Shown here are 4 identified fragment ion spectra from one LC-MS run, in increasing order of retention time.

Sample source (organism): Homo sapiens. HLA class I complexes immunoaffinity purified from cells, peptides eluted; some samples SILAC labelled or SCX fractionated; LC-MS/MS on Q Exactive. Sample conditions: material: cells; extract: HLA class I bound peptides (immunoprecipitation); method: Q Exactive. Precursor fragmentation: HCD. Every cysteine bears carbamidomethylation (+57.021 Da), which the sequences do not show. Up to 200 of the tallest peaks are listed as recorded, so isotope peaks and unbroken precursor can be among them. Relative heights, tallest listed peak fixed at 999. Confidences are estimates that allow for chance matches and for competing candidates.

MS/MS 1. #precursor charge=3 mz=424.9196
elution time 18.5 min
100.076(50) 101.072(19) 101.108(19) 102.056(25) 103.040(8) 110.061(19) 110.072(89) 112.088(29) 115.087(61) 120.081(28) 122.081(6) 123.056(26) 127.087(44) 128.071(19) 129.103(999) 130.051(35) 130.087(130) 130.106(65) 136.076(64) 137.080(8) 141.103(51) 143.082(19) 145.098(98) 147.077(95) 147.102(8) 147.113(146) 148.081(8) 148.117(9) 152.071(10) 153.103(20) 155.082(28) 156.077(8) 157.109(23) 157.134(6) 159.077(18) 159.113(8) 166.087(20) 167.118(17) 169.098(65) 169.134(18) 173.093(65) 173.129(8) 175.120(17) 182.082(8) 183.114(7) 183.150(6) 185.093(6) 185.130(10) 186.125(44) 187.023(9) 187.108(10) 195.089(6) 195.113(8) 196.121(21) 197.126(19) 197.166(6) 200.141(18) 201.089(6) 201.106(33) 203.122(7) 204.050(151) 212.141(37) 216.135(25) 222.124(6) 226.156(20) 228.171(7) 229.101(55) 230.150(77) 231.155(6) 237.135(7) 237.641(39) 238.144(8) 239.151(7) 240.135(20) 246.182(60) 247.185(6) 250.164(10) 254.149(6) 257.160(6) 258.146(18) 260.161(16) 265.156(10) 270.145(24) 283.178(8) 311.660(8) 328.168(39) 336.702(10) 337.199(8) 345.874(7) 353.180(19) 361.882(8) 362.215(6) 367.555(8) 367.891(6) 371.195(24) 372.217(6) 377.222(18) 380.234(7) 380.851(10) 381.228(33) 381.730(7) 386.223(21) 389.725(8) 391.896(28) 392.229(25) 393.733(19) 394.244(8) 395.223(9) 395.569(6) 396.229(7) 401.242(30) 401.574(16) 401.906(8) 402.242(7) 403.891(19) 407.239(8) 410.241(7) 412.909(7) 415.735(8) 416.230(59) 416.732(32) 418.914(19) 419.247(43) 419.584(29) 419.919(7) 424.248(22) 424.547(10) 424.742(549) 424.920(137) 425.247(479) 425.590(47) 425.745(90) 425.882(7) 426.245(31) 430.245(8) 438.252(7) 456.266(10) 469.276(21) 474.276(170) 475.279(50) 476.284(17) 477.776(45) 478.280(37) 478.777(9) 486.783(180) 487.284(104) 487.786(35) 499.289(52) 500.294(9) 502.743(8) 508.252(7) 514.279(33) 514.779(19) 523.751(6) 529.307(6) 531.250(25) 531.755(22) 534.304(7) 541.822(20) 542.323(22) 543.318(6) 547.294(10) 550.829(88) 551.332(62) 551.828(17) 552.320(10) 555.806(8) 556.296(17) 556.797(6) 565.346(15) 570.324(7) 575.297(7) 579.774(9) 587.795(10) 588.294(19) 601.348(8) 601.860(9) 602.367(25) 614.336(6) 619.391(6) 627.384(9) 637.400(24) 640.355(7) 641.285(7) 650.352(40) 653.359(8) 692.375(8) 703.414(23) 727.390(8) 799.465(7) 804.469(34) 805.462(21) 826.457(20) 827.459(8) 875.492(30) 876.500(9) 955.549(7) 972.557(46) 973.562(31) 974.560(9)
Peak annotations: 147.113 -> y1; 246.182 -> y2; 377.222 -> y3; 474.276 -> y4; 237.641 -> y4^2; 602.367 -> y5; 703.414 -> y6; 804.469 -> y7; 875.492 -> y8; 438.252 -> y8^2; 972.557 -> y9; 486.783 -> y9^2; 550.829 -> y10^2; 367.555 -> y10^3; 601.348 -> y11^2; 173.093 -> b2; 469.276 -> b5; 570.324 -> b6; 799.465 -> b8; 514.279 -> b10^2; 129.103 -> y1-H2O; 130.087 -> y1-NH3; 228.171 -> y2-H2O; 456.266 -> y4-H2O; 393.733 -> y7-H2O^2; 477.776 -> y9-H2O^2; 541.822 -> y10-H2O^2; 542.323 -> y10-NH3^2; 155.082 -> b2-H2O; 283.178 -> b3-H2O; 380.234 -> b4-H2O; 552.320 -> b6-H2O; 653.359 -> b7-H2O; 145.098 -> a2; 418.914 -> prec-H2O^3; 419.247 -> prec-NH3^3; 424.920 -> prec^3; 270.145 -> internal-PAT; 328.168 -> internal-PMV; 371.195 -> internal-PATT; 499.289 -> internal-PATTK; 101.108 -> K immonium; 130.106 -> y1-H2O iso1; 148.117 -> y1 iso1; 238.144 -> y4^2 iso1; 247.185 -> y2 iso1; 367.891 -> y10^3 iso1; 419.584 -> prec-NH3^3 iso1; 419.919 -> prec-NH3^3 iso2; 475.279 -> y4 iso1; 476.284 -> y4 iso2; 478.280 -> y9-H2O^2 iso1; 478.777 -> y9-H2O^2 iso2; 487.284 -> y9^2 iso1; 487.786 -> y9^2 iso2; 500.294 -> internal-PATTK iso1; 514.779 -> b10^2 iso1; 551.332 -> y10^2 iso1; 876.500 -> y8 iso1; 973.562 -> y9 iso1; 974.560 -> y9 iso2
Best candidate: ATKPATTKPMVK (99%)
Formula: C56H101N15O16S; Backbone bonds with an ion: 11 of 11; Protein: Collagen alpha-3(VI) chain (COL6A3, P12111); Protein positions: 2979-2990; Taxon: Homo sapiens

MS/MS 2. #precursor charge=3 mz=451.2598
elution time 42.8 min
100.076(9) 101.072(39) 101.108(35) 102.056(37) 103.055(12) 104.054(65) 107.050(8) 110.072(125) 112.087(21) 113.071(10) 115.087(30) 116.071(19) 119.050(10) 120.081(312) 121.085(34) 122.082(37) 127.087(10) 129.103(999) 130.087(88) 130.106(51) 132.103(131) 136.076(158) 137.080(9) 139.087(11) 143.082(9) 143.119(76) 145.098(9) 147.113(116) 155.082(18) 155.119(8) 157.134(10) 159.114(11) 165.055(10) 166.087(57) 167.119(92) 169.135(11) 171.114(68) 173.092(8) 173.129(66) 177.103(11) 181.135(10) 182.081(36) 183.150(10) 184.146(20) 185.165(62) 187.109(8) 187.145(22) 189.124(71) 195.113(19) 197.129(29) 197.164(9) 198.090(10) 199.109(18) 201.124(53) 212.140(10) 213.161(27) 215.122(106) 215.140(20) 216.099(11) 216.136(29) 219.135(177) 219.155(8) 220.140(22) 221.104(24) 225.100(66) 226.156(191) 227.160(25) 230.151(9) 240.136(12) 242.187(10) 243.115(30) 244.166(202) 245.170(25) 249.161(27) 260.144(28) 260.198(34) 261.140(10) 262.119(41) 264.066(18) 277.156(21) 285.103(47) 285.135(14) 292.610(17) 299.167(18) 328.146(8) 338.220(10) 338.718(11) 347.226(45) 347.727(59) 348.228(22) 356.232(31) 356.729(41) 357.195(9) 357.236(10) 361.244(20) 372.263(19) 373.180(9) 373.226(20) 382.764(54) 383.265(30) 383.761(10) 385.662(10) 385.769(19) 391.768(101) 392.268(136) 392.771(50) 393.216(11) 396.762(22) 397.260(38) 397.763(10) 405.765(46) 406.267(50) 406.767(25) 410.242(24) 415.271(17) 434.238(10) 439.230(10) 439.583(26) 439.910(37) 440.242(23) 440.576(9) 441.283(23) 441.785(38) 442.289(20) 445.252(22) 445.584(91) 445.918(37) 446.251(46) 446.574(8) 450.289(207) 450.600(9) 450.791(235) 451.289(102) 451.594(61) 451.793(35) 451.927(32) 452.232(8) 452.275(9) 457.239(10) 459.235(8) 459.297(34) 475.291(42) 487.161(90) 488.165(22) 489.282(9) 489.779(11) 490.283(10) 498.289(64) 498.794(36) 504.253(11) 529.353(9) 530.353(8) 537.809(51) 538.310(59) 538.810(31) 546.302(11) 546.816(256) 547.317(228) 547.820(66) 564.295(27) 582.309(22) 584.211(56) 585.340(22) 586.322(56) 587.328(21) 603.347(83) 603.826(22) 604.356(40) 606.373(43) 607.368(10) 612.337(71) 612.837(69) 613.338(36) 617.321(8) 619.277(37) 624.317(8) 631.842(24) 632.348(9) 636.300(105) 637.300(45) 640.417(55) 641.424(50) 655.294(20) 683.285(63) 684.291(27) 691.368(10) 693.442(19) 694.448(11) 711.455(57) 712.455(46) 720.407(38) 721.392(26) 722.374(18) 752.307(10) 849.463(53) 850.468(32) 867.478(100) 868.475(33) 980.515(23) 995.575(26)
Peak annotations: 147.113 -> y1; 244.166 -> y2; 372.263 -> y3; 459.297 -> y4; 230.151 -> y4^2; 720.407 -> y6; 867.478 -> y7; 434.238 -> y7^2; 995.575 -> y8; 498.289 -> y8^2; 546.816 -> y9^2; 612.337 -> y10^2; 260.144 -> b2; 357.195 -> b3; 980.515 -> b8; 129.103 -> y1-H2O; 130.087 -> y1-NH3; 226.156 -> y2-H2O; 441.283 -> y4-H2O; 849.463 -> y7-H2O; 489.282 -> y8-H2O^2; 489.779 -> y8-NH3^2; 537.809 -> y9-H2O^2; 603.826 -> y10-NH3^2; 243.115 -> b2-NH3; 101.108 -> a1; 445.252 -> prec-H2O^3; 445.584 -> prec-NH3^3; 373.226 -> internal-PKF; 104.054 -> M immonium; 120.081 -> F immonium; 121.085 -> F immonium iso1; 130.106 -> y1-H2O iso1; 227.160 -> y2-H2O iso1; 245.170 -> y2 iso1; 445.918 -> prec-NH3^3 iso1; 446.251 -> prec-NH3^3 iso2; 490.283 -> y8-NH3^2 iso1; 498.794 -> y8^2 iso1; 538.310 -> y9-H2O^2 iso1; 538.810 -> y9-H2O^2 iso2; 547.317 -> y9^2 iso1; 547.820 -> y9^2 iso2; 612.837 -> y10^2 iso1; 613.338 -> y10^2 iso2; 850.468 -> y7-H2O iso1; 868.475 -> y7 iso1
Best candidate: KMPKFNFSKPK (99%)
Formula: C64H102N16O14S; Backbone bonds with an ion: 9 of 10; Protein: Neuroblast differentiation-associated protein AHNAK (AHNAK, Q09666); Protein positions: 5713-5723; Taxon: Homo sapiens
Probably co-isolated: KTYQDIQNTIK [z=3] - 260.198 -> y2; 361.244 -> y3; 393.216 -> b3; 475.291 -> y4; 603.347 -> y5; 636.300 -> b5

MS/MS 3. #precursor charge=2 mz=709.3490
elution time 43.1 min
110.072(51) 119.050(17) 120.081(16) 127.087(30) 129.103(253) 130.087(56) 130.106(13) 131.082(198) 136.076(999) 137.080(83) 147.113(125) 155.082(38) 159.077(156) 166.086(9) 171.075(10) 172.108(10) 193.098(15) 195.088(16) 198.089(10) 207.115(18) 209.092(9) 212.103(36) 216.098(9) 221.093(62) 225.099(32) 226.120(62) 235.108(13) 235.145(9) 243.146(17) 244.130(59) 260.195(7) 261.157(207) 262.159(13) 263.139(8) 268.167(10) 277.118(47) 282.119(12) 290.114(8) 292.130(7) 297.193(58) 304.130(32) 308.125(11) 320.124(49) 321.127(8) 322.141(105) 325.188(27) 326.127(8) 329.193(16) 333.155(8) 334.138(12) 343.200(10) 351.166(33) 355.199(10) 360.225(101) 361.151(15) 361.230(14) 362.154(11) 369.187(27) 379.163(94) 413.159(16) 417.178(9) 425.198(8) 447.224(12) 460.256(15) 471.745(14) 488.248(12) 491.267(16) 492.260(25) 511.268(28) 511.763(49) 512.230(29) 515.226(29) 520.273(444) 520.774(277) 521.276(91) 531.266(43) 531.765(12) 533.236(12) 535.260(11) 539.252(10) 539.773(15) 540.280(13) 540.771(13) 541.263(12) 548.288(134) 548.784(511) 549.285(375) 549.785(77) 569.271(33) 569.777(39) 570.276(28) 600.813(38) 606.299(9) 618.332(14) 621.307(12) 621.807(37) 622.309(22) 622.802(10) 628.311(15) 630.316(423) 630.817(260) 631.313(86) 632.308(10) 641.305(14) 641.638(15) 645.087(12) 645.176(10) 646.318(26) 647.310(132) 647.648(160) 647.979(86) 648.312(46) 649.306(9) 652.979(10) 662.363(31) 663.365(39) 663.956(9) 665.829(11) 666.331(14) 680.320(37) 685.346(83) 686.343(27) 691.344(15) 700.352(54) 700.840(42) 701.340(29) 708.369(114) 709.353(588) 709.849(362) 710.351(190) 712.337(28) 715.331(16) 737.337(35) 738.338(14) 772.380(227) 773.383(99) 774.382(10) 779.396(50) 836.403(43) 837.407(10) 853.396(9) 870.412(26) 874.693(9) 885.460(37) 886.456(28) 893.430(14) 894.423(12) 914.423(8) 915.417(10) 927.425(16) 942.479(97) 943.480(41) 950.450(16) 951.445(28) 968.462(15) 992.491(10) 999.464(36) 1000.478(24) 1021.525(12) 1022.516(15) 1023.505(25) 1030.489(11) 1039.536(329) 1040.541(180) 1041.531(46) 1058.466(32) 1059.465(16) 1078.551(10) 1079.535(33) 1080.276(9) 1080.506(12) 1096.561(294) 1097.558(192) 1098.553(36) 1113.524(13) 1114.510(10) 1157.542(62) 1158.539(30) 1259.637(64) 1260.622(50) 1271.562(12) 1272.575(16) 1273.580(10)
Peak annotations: 147.113 -> y1; 261.157 -> y2; 360.225 -> y3; 491.267 -> y4; 548.288 -> y5; 685.346 -> y6; 772.380 -> y7; 885.460 -> y8; 942.479 -> y9; 471.745 -> y9^2; 1039.536 -> y10; 520.273 -> y10^2; 1096.561 -> y11; 548.784 -> y11^2; 630.316 -> y12^2; 665.829 -> y13^2; 159.077 -> b2; 322.141 -> b3; 379.163 -> b4; 533.236 -> b6; 646.318 -> b7; 870.412 -> b9; 927.425 -> b10; 1058.466 -> b11; 1157.542 -> b12; 129.103 -> y1-H2O; 130.087 -> y1-NH3; 243.146 -> y2-H2O; 244.130 -> y2-NH3; 343.200 -> y3-NH3; 531.266 -> y5-NH3; 1021.525 -> y10-H2O; 1022.516 -> y10-NH3; 511.268 -> y10-H2O^2; 511.763 -> y10-NH3^2; 1078.551 -> y11-H2O; 1079.535 -> y11-NH3; 539.773 -> y11-H2O^2; 621.307 -> y12-H2O^2; 621.807 -> y12-NH3^2; 304.130 -> b3-H2O; 361.151 -> b4-H2O; 515.226 -> b6-H2O; 628.311 -> b7-H2O; 131.082 -> a2; 351.166 -> a4; 700.352 -> prec-H2O^2; 700.840 -> prec-NH3^2; 709.353 -> prec^2; 127.087 -> internal-GP-CO; 155.082 -> internal-GP; 193.098 -> internal-YG-CO; 195.088 -> internal-HG; 207.115 -> internal-AY-CO; 212.103 -> internal-GPG; 221.093 -> internal-YG; 225.099 -> internal-SH; 235.108 -> internal-AY; 268.167 -> internal-PGL; 282.119 -> internal-SHG; 292.130 -> internal-AYG; 325.188 -> internal-GPGL; 326.127 -> internal-HGM; 355.199 -> internal-PGLS; 413.159 -> internal-SHGM; 425.198 -> internal-HGMV; 492.260 -> internal-PGLSH; 110.072 -> H immonium; 136.076 -> Y immonium; 130.106 -> y1-H2O iso1; 137.080 -> Y immonium iso1; 262.159 -> y2 iso1; 361.230 -> y3 iso1; 520.774 -> y10^2 iso1; 521.276 -> y10^2 iso2; 540.280 -> y11-H2O^2 iso1; 549.285 -> y11^2 iso1; 549.785 -> y11^2 iso2; 622.309 -> y12-NH3^2 iso1; 630.817 -> y12^2 iso1; 631.313 -> y12^2 iso2; 666.331 -> y13^2 iso1; 701.340 -> prec-NH3^2 iso1; 709.849 -> prec^2 iso1; 710.351 -> prec^2 iso2; 773.383 -> y7 iso1; 774.382 -> y7 iso2; 886.456 -> y8 iso1; 943.480 -> y9 iso1; 1040.541 -> y10 iso1; 1059.465 -> b11 iso1; 1097.558 -> y11 iso1; 1098.553 -> y11 iso2; 1158.539 -> b12 iso1
Best candidate: SAYGPGLSHGMVNK (99%)
Formula: C61H96N18O19S; Backbone bonds with an ion: 13 of 13; Protein: Filamin-C (FLNC, Q14315); Protein positions: 1863-1876; Taxon: Homo sapiens

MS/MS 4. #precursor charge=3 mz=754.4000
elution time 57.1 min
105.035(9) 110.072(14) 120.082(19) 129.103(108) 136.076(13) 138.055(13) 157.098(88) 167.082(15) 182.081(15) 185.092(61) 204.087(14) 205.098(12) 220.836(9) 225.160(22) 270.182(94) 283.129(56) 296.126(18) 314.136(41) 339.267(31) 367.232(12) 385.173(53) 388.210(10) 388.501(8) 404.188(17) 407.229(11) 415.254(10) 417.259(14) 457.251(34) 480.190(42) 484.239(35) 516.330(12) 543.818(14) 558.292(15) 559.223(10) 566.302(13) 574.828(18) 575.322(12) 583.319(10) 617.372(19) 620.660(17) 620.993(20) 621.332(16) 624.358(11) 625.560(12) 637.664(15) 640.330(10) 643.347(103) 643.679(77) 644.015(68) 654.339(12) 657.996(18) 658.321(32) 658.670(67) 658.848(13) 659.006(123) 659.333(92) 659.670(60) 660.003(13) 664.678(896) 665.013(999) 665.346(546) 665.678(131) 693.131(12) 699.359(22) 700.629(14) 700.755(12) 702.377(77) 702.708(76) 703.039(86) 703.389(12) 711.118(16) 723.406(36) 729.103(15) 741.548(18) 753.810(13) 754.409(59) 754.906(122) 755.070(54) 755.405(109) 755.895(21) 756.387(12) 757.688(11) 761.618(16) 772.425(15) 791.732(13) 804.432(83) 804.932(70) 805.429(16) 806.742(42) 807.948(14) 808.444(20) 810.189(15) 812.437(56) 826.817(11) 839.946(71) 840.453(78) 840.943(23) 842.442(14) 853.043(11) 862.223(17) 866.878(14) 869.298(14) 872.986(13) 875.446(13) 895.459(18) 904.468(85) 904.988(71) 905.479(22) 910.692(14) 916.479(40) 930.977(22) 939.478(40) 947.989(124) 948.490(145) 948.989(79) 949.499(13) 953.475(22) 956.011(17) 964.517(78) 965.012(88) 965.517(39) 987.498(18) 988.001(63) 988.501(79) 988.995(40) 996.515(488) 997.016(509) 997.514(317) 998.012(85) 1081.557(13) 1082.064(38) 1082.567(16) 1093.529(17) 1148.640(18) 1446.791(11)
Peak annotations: 417.259 -> y3; 516.330 -> y4; 617.372 -> y5; 1148.640 -> y10; 574.828 -> y10^2; 624.358 -> y11^2; 804.432 -> y14^2; 839.946 -> y15^2; 904.468 -> y16^2; 947.989 -> y17^2; 996.515 -> y18^2; 664.678 -> y18^3; 702.377 -> y19^3; 1081.557 -> y20^2; 157.098 -> b2; 270.182 -> b3; 367.232 -> b4; 583.319 -> b6; 654.339 -> b7; 415.254 -> y7-NH3^2; 566.302 -> y10-NH3^2; 807.948 -> y15-CH4SO^2; 895.459 -> y16-H2O^2; 939.478 -> y17-NH3^2; 964.517 -> y18-CH4SO^2; 987.498 -> y18-H2O^2; 988.001 -> y18-NH3^2; 129.103 -> a2; 754.409 -> prec^3; 296.126 -> internal-PSE-H2O; 314.136 -> internal-PSE; 385.173 -> internal-PSEA; 484.239 -> internal-PSEAV; 665.013 -> y18^3 iso1; 665.346 -> y18^3 iso2; 665.678 -> y18^3 iso3; 702.708 -> y19^3 iso1; 703.039 -> y19^3 iso2; 804.932 -> y14^2 iso1; 805.429 -> y14^2 iso2; 808.444 -> y15-CH4SO^2 iso1; 840.453 -> y15^2 iso1; 948.490 -> y17^2 iso1; 948.989 -> y17^2 iso2; 949.499 -> y17^2 iso3; 965.012 -> y18-CH4SO^2 iso1; 965.517 -> y18-CH4SO^2 iso2; 988.501 -> y18-NH3^2 iso1; 988.995 -> y18-NH3^2 iso2; 997.016 -> y18^2 iso1; 997.514 -> y18^2 iso2; 998.012 -> y18^2 iso3
Best candidate: VGLPSEAVNM[+15.9949]VSSQTKTVRKN (90%)
Formula: C94H165N29O33S; Backbone bonds with an ion: 12 of 20; Protein: Overexpressed in colon carcinoma 1 protein (OCC1, Q8TAD7); Protein positions: 43-63; Taxon: Homo sapiens